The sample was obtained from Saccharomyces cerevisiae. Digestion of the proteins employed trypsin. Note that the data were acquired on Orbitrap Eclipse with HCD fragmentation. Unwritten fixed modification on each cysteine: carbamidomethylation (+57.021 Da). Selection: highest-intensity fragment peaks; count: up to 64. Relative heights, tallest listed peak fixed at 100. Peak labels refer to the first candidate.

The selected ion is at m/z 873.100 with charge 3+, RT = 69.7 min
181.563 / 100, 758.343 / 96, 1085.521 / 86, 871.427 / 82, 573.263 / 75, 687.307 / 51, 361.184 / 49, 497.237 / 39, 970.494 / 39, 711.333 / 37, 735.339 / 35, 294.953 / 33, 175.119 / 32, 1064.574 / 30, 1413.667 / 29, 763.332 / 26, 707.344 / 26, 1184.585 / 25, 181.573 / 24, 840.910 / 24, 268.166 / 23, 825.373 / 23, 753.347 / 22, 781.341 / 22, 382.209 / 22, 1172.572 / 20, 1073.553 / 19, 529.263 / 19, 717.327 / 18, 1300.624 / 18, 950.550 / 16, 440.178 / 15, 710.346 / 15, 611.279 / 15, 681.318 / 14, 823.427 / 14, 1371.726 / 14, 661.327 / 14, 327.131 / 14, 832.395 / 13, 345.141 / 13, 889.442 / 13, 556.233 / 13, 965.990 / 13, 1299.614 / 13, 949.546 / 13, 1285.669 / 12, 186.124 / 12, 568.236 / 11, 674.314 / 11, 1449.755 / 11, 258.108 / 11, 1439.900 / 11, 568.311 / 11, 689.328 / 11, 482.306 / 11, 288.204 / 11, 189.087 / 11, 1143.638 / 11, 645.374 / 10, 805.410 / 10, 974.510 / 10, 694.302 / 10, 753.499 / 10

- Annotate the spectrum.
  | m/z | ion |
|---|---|
| 175.12 | y1 +R |
| 361.18 | y3 +GE |
| 573.26 | y5 +PD |
| 687.31 | y6 +N |
| 758.34 | y7 +A |
| 871.43 | y8 +I |
| 970.49 | y9 +V |
| 1085.52 | y10 +D |
| 1184.59 | y11 +V |
| 1299.61 | y12 +D |
| 1413.67 | y13 +N |
| 707.34 | y13++ |
| 840.91 | y15++ +PK(+42.01) |
| 189.09 | b2 +TS |
| 710.35 | b7 |
| 823.43 | b8 +I |
| 965.99 | b18++ |
| 556.23 | y5-NH3 |
| 832.40 | y15-NH3++ |
| 258.11 | b3-H2O |
| 345.14 | b4-H2O |
| 529.26 | b6-H2O |
| 805.41 | b8-H2O |
| 268.17 | internal PK(+42.01) |
| 327.13 | internal NPD |
| 382.21 | internal NPK(+42.01) |
| 497.24 | internal PK(+42.01)ND |
| 711.33 | internal PK(+42.01)NDVD |
| 1300.62 | y12 iso1 |

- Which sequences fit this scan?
  TSSSIAYINPK(+42.01)NDVDVIANPDGER
Confidence in the match: 99%